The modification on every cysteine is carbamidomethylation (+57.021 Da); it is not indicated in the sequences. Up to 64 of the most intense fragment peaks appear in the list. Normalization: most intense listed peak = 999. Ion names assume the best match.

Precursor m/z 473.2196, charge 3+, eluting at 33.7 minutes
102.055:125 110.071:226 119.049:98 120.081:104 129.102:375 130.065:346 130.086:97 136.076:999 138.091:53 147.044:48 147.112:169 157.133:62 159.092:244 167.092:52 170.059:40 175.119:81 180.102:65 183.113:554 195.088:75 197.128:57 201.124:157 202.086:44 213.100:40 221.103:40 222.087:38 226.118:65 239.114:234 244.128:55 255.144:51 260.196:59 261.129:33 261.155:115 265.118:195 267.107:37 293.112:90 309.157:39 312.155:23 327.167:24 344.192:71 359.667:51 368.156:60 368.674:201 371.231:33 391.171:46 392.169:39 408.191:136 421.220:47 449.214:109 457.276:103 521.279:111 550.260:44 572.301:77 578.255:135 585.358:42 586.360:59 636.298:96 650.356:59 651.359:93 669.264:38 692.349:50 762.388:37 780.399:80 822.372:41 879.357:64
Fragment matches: y1 +K at 147.112, y2 +N at 261.155, y3 +M(ox) at 408.191, y4 +L at 521.279, y5 +D at 636.298, y6 +W at 822.372, y1-H2O at 129.102, y1-NH3 at 130.086, y2-NH3 at 244.128, y3-CH4SO at 344.192, y4-CH4SO at 457.276, y5-CH4SO at 572.301, b3-H2O at 312.155, b4-H2O at 449.214, b5-H2O at 578.255, b7-H2O at 879.357, a1 at 102.055, a2 at 201.124, internal THE at 368.156, imm H at 110.071, imm W at 159.092
Best match: EVTHEWDLM(ox)NK
Confidence: very high, 99%
Formula: C61H92N16O21S; Precursor mass error: +1.8 ppm; Bond coverage: 6 of 10; Observed mass: 1416.637 Da; Residues the ladder does not order: E1-E5

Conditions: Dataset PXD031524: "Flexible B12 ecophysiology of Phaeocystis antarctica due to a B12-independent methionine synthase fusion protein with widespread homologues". Species: Phaeocystis antarctica. Protein cleavage by trypsin. The instrument in this experiment was Q Exactive.